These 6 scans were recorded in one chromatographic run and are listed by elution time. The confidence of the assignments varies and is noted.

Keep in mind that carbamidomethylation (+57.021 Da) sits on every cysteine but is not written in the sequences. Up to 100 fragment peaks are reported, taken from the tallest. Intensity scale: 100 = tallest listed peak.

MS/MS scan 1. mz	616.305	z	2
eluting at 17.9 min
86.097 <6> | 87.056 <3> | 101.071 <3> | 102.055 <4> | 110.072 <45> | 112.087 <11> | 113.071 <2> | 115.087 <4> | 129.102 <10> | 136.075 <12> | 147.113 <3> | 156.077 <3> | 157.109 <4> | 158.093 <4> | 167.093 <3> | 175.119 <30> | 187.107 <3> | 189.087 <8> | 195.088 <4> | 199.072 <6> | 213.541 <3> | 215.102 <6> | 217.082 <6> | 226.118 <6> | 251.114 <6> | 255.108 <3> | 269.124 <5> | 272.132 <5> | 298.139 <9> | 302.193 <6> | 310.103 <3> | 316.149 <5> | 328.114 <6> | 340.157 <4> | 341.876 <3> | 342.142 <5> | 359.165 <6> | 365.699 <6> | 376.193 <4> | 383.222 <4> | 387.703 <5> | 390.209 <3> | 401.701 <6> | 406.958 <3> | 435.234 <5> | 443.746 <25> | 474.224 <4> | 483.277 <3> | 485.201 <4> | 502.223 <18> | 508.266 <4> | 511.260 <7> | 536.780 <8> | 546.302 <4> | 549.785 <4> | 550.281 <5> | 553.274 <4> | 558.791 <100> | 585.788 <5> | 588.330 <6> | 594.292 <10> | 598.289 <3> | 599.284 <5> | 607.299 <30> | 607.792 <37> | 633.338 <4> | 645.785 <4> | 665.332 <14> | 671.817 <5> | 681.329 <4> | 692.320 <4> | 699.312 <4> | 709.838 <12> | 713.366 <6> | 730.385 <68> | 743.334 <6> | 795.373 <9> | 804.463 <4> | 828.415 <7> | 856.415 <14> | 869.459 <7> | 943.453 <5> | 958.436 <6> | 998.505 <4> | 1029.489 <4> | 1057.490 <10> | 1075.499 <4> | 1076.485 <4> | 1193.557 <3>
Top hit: DTERPSGISNR
Probability correct: 75%
Not ruled out: something unlisted, 25%
Peak identities:
ion	m/z
imm L/I	86.097
imm N	87.056
imm E	102.055
imm R-NH3	112.087
y1-H2O	157.109
y1-NH3	158.093
y1	175.119
a2	189.087
b2-H2O	199.072
b2	217.082
y2-NH3	272.132
b3-H2O	328.114
y3-NH3	359.165
y7++	365.699
y3	376.193
y8-NH3++	435.234
y8++	443.746
b4-NH3	485.201
b4	502.223
y9++	508.266
y5	546.302
y10-H2O++	549.785
y10-NH3++	550.281
y10++	558.791
b5	599.284
p-H2O++	607.299
p-NH3++	607.792
y6	633.338
y7-NH3	713.366
y7	730.385
b7	743.334
b8	856.415
y8-NH3	869.459
b9	943.453
y9-NH3	998.505
b10	1057.490

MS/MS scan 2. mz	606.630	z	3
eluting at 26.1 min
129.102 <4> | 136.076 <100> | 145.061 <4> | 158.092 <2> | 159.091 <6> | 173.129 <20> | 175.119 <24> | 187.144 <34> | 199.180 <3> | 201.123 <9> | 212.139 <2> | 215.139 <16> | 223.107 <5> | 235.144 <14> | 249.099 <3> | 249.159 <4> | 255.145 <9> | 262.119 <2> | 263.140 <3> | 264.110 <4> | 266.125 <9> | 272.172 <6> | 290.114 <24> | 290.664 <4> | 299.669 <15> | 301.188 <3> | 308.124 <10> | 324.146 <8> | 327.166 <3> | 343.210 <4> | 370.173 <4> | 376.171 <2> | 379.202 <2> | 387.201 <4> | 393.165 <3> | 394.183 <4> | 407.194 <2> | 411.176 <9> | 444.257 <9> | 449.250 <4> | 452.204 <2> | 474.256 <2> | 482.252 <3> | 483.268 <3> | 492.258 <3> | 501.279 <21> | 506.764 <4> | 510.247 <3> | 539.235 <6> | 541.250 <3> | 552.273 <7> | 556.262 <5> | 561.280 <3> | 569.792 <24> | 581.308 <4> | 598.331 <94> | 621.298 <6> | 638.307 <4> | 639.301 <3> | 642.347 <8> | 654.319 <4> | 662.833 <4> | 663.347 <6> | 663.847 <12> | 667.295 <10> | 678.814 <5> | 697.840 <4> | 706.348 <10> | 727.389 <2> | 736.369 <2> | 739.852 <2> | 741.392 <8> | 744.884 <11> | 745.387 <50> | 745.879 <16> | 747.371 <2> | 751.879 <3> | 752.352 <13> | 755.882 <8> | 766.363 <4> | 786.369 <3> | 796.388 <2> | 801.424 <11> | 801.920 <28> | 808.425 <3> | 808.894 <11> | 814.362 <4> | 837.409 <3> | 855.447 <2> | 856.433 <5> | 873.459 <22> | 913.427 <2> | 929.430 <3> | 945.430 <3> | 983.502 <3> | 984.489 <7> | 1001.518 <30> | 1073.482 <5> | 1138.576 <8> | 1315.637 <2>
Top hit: GSYVSWHQQFPGTAPR
Probability correct: 75%
Not ruled out: something unlisted, 25%
Peak identities:
ion	m/z
imm Y	136.076
b2	145.061
y1-NH3	158.092
imm W	159.091
y1	175.119
internal-YV-CO	235.144
y2-NH3	255.145
internal-YV	263.140
internal-HQ	266.125
y2	272.172
b3-H2O	290.114
y6-H2O++	290.664
y6++	299.669
b3	308.124
internal-WH	324.146
internal-PGTA	327.166
y3	343.210
internal-SWH-H2O	393.165
internal-HQQ	394.183
b4	407.194
internal-SWH	411.176
y4	444.257
internal-WHQ	452.204
y5-H2O	483.268
y9-H2O++	492.258
y5	501.279
internal-VSWH	510.247
internal-SWHQ	539.235
internal-HQQF	541.250
y10-NH3++	561.280
y10++	569.792
y6-NH3	581.308
y6	598.331
y11-NH3++	654.319
y11++	662.833
b12-H2O++	678.814
y12-NH3++	697.840
y12++	706.348
y7-H2O	727.389
y13-NH3++	747.371
y13++	755.882
y14++	837.409
y8-H2O	855.447
y8-NH3	856.433
y8	873.459
b8	945.430
y9-H2O	983.502
y9-NH3	984.489
y9	1001.518
b9	1073.482
y10	1138.576

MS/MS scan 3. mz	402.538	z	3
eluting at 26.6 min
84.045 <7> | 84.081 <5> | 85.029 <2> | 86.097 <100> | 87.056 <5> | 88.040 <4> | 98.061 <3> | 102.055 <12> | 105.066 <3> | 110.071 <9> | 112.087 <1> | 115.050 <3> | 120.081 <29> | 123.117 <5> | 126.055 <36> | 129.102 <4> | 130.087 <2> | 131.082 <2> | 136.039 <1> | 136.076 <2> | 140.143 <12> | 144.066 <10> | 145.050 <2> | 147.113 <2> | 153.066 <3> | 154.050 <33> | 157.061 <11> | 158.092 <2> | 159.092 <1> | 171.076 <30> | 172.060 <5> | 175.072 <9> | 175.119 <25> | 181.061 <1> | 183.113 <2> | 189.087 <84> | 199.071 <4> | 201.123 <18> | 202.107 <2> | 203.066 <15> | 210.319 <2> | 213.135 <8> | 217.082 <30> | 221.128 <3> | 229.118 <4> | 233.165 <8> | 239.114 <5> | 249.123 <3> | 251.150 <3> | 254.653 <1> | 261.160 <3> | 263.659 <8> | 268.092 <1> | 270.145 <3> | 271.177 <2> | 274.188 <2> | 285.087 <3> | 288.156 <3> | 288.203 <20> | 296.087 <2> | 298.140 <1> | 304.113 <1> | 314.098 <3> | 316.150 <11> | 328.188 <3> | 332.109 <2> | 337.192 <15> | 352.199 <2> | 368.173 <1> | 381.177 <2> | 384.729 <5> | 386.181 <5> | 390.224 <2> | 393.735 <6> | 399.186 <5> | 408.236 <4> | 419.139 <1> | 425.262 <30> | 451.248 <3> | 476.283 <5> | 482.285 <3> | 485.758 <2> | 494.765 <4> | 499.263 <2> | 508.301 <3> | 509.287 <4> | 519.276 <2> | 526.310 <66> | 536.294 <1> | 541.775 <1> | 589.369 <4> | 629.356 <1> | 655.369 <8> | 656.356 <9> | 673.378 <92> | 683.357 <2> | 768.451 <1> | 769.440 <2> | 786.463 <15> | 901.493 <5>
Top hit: unassigned

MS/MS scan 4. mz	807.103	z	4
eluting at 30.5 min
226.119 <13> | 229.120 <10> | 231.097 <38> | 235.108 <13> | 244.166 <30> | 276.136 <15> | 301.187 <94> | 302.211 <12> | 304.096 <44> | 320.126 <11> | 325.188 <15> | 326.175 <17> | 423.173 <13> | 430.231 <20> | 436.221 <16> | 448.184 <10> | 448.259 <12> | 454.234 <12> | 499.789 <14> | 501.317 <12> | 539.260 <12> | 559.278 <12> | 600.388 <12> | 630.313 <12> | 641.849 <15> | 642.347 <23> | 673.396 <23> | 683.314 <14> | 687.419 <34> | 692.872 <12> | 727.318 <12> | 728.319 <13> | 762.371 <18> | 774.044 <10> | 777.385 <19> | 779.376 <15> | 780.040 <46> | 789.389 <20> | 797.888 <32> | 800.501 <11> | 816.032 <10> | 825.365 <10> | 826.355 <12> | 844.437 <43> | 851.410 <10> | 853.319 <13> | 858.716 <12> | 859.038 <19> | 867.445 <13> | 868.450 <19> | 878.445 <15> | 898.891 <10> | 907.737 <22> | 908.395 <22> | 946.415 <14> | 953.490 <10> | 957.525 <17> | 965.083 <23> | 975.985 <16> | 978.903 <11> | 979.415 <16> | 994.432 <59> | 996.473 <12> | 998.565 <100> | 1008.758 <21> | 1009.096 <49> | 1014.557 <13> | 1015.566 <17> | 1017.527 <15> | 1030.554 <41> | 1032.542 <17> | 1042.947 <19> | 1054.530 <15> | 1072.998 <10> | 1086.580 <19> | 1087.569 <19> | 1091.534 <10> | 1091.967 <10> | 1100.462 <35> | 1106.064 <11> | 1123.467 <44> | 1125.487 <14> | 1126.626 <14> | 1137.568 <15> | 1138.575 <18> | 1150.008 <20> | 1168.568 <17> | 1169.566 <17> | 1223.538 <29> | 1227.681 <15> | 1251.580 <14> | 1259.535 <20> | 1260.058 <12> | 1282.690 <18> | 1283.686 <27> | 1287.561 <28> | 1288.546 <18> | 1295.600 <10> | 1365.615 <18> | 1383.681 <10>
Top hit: TVMGDFGAFVDKCCAAENKEGCFAEEGPK as its M+1 isotope
Probability correct: 99%
Backbone bonds with an ion: 20 of 28 | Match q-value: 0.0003 | Order not fixed by the main ion series: T1-V2, G4-D5, G7-A8, C14-E17, G21-C22, P28-K29
Peak identities:
ion	m/z
y2	244.166
internal-FGA	276.136
y3	301.187
internal-MGD	304.096
internal-GDF	320.126
y4	430.231
y5	559.278
y6	630.313
y12++	683.314
y7	777.385
y21+++	816.032
y23+++	858.716
y16++	898.891
y24+++	907.737
b9-H2O	908.395
y26+++	965.083
y17++	978.903
y9	994.432
y27+++	1008.758
y27+++ isotope	1009.096
y18++	1042.947
y19-NH3++	1091.967
y19++	1100.462
y10	1123.467
y20++	1150.008
y21++	1223.538
y11	1251.580
y23++	1287.561
y12	1365.615

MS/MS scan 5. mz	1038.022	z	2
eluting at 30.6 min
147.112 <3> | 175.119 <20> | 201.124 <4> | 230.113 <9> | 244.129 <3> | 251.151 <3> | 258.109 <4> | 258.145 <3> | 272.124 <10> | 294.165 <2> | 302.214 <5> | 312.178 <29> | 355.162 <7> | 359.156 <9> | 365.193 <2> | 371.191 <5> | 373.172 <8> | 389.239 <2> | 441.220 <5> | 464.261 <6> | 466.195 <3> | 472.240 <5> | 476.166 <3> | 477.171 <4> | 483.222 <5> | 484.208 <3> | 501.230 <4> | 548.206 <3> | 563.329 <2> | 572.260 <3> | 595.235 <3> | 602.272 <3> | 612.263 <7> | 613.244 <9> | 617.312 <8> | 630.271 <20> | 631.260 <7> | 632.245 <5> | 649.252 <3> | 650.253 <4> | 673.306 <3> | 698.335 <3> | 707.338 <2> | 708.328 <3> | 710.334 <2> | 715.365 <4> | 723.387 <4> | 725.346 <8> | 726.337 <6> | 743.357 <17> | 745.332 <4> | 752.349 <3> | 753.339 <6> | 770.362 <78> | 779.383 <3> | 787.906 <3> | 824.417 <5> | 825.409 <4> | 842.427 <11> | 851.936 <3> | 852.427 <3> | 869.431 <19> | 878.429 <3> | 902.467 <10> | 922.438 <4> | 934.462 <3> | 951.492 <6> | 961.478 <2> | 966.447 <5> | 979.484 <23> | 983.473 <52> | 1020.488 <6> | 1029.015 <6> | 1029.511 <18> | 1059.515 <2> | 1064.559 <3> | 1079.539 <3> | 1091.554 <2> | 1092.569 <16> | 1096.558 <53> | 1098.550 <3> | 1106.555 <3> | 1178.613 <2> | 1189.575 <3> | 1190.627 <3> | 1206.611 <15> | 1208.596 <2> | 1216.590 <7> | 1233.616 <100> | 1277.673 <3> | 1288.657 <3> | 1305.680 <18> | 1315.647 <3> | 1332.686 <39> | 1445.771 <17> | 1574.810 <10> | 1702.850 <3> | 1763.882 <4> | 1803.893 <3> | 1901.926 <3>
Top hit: DGVTQELVHLNVPTMEHR
Probability correct: 75%
Not ruled out: something unlisted, 25%
Peak identities:
ion	m/z
y1	175.119
internal-VT	201.124
internal-TQ	230.113
a3	244.129
internal-HL	251.151
internal-QE	258.109
internal-GVT	258.145
b3	272.124
y2	312.178
b4-H2O	355.162
internal-TQE	359.156
internal-HLN	365.193
internal-QEL	371.191
b4	373.172
y3	441.220
internal-VHLN	464.261
internal-TQEL	472.240
b5-H2O	483.222
b5-NH3	484.208
b5	501.230
y4	572.260
b6-H2O	612.263
b6-NH3	613.244
y10++	617.312
b6	630.271
y5	673.306
a7	715.365
y12++	723.387
b7-H2O	725.346
b7-NH3	726.337
b7	743.357
y6-H2O	752.349
y6-NH3	753.339
y6	770.362
y13++	787.906
b8-H2O	824.417
b8	842.427
y14++	851.936
y7	869.431
y15++	902.467
a9	951.492
b9-H2O	961.478
y8-NH3	966.447
b9	979.484
y8	983.473
p-H2O++	1029.015
p-NH3++	1029.511
y9-NH3	1079.539
b10	1092.569
y9	1096.558
a11	1178.613
b11-NH3	1189.575
b11	1206.611
y10-NH3	1216.590
y10	1233.616
b12-NH3	1288.657
b12	1305.680
y11-NH3	1315.647
y11	1332.686
y12	1445.771
y13	1574.810

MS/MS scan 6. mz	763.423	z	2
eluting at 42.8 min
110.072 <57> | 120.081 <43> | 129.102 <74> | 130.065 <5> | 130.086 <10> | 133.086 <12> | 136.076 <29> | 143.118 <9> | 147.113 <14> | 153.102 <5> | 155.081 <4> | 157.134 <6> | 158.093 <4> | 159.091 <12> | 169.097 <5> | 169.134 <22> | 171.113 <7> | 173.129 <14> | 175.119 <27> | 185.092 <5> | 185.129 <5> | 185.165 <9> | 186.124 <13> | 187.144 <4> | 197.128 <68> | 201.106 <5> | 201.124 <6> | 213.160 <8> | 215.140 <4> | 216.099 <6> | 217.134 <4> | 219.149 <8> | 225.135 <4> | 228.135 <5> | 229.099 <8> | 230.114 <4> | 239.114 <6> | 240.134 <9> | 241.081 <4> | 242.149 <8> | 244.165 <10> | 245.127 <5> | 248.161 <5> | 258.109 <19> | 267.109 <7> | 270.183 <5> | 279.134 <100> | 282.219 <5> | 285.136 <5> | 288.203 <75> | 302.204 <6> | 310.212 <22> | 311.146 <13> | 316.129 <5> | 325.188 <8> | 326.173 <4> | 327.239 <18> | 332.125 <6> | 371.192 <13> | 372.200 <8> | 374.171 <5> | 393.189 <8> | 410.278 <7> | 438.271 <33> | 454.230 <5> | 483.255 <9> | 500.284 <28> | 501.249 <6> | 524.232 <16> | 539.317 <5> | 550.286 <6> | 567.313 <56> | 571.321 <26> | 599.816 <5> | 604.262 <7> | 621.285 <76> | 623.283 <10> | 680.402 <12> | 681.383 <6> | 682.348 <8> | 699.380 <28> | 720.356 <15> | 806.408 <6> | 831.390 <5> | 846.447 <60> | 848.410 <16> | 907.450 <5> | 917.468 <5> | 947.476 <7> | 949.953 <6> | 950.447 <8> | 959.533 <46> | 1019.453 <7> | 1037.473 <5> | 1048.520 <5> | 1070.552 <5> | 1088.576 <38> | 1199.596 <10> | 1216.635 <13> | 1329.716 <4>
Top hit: [+26.0157]-LGLQELFQAPDLR
Probability correct: 85%
Not ruled out: something unlisted, 15%
Backbone bonds with an ion: 10 of 12 | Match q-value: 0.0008 | Order not fixed by the main ion series: L1-G2, P10-D11
Peak identities:
ion	m/z
imm F	120.081
internal-GL-CO	143.118
y1-NH3	158.093
internal-AP	169.097
a2	169.134
internal-GL	171.113
y1	175.119
b2	197.128
internal-QE-CO	230.114
internal-LQ	242.149
internal-QE	258.109
a3	282.219
y2	288.203
b3	310.212
internal-PDL	326.173
internal-LQE	371.192
a4	410.278
b4	438.271
y4-NH3	483.255
y4	500.284
a5	539.317
b5-NH3	550.286
b5	567.313
y5	571.321
y10-H2O++	599.816
b6	680.402
y6-NH3	682.348
y6	699.380
y7	846.447
y8	959.533
y9	1088.576
y10	1216.635
y11	1329.716

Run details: The specimen is from Ursus arctos arctos. Plasma proteomics of wild subadult Scandinavian brown bears sampled during hibernation (winter) and in the active state (summer). Paired winter and summer samples from the same bears allow identification of proteins linked to hibernation physiology. Experimental condition: material: blood plasma (EDTA); extract: 50K MWCO filter permeate. The peptides come from proteins digested with trypsin. Recorded with HCD fragmentation (instrument: Q Exactive HF).